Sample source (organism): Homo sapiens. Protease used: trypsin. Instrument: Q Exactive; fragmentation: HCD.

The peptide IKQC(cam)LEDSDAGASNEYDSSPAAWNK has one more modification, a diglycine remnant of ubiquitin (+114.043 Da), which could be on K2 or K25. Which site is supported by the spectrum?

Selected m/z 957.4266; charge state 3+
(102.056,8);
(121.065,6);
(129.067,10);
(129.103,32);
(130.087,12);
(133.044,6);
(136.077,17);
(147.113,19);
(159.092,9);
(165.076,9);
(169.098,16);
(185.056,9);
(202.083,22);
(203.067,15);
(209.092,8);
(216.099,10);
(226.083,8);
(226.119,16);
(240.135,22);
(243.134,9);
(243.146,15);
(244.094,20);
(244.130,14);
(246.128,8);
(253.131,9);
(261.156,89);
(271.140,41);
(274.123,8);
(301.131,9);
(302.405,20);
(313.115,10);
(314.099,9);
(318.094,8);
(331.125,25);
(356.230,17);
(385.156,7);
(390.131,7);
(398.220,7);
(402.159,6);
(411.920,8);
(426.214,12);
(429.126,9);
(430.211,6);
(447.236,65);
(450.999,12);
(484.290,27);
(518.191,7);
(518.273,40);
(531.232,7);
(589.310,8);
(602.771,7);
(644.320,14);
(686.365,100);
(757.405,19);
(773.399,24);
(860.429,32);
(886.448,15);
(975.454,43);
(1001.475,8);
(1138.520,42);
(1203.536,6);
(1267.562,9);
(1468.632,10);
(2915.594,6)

The assignment to K2 agrees with y3 at 447.236, y6 at 686.365 and y9 at 975.454, while the assignment to K25 does not. The modification lies on K2, hence IK(gg)QC(cam)LEDSDAGASNEYDSSPAAWNK.

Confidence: 99%
Ions assigned: 147.113 y1, 261.156 y2, 447.236 y3, 518.273 y4, 589.310 y5, 686.365 y6, 773.399 y7, 860.429 y8, 975.454 y9, 1138.520 y10, 1267.562 y11, 1468.632 y13, 356.230 b2, 484.290 b3, 644.320 b4, 757.405 b5, 886.448 b6, 1001.475 b7, 1203.536 b9, 129.103 y1-H2O, 130.087 y1-NH3, 243.146 y2-H2O, 244.130 y2-NH3, 430.211 y3-NH3, 129.067 int. AG, 169.098 int. PA, 185.056 int. DS-H2O, 202.083 int. SN, 203.067 int. DS, 216.099 int. GAS, 226.083 int. NE-H2O, 240.135 int. PAA, 243.134 int. LE, 244.094 int. NE, 246.128 int. C(cam)L-CO, 274.123 int. C(cam)L, 301.131 int. WN, 313.115 int. SNE-H2O, 318.094 int. DSD, 331.125 int. SNE, 426.214 int. PAAW, 518.191 int. C(cam)LED, 531.232 int. K(gg)QC(cam), 102.056 E immonium, 133.044 C(cam) immonium, 136.077 Y immonium, 159.092 W immonium